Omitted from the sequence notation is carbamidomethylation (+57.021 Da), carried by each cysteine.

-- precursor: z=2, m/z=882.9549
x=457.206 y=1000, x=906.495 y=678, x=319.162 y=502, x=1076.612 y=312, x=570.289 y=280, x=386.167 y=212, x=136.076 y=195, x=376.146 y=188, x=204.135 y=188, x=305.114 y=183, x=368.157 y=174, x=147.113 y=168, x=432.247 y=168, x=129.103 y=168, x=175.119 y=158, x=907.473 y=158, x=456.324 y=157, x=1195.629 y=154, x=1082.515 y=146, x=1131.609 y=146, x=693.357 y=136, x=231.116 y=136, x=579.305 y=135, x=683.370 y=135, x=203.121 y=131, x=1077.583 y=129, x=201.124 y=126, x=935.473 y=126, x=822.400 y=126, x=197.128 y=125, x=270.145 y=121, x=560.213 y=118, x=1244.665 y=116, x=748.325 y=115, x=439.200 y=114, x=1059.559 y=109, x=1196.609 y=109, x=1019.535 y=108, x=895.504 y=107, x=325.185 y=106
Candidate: [Acetyl]-AGTNALLM[Oxidation]LENFIDGK
ID confidence: firm, 99%
Modifications: acetylation on the N-terminus and oxidation on M8
Precursor mass error: +10.7 ppm
Backbone bonds with an ion: 12 of 15
Source protein: 2-aminomuconic semialdehyde dehydrogenase (ALDH8A1, Q9H2A2)
Protein positions: 2-17
Ions assigned: 147.11 = y1 | 204.14 = y2 | 319.16 = y3 | 432.25 = y4 | 579.31 = y5 | 693.36 = y6 | 822.40 = y7 | 935.47 = y8 | 1082.52 = y9 | 386.17 = b4 | 457.21 = b5 | 570.29 = b6 | 683.37 = b7 | 129.10 = y1-H2O | 1131.61 = y10-CH4SO | 368.16 = b4-H2O | 439.20 = b5-H2O

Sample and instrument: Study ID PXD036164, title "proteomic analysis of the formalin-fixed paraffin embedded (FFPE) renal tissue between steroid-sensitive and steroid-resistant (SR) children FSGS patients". This sample is of Homo sapiens origin. Sample conditions: material: kidney biopsy, formalin-fixed paraffin-embedded; clinical group: focal segmental glomerulosclerosis (children). Cleaved with trypsin. The instrument in this experiment was Q Exactive HF; ions were fragmented by HCD.